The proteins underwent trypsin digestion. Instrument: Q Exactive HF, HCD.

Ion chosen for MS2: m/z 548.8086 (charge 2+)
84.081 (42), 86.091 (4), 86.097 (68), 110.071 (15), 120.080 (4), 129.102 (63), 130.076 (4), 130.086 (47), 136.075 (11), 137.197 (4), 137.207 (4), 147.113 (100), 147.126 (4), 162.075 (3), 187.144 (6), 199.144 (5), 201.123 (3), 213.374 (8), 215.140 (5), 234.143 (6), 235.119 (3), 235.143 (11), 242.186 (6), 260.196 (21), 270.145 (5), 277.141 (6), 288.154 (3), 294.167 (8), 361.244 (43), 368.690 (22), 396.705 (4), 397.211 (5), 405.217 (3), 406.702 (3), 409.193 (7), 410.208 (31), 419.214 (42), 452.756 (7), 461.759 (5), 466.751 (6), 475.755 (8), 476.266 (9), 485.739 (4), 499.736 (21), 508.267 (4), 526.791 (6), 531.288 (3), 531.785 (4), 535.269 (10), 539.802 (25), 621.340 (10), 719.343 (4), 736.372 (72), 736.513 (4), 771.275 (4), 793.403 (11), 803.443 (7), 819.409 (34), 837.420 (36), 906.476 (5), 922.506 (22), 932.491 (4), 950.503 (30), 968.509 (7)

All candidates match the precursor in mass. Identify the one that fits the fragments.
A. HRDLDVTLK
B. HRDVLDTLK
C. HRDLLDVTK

B

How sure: confident, 99%
Peak labels: 147.113 = y1, 260.196 = y2, 361.244 = y3, 476.266 = y4, 803.443 = y7, 294.167 = b2, 409.193 = b3, 621.340 = b5, 736.372 = b6, 368.690 = b6 2+, 837.420 = b7, 419.214 = b7 2+, 950.503 = b8, 475.755 = b8 2+, 129.102 = y1-H2O, 130.086 = y1-NH3, 242.186 = y2-H2O, 277.141 = b2-NH3, 719.343 = b6-NH3, 819.409 = b7-H2O, 410.208 = b7-H2O 2+, 932.491 = b8-H2O, 466.751 = b8-H2O 2+, 922.506 = a8, 539.802 = precursor-H2O 2+, 187.144 = int TL-CO, 215.140 = int TL, 84.081 = immonium K-NH3, 86.097 = immonium L/I, 110.071 = immonium H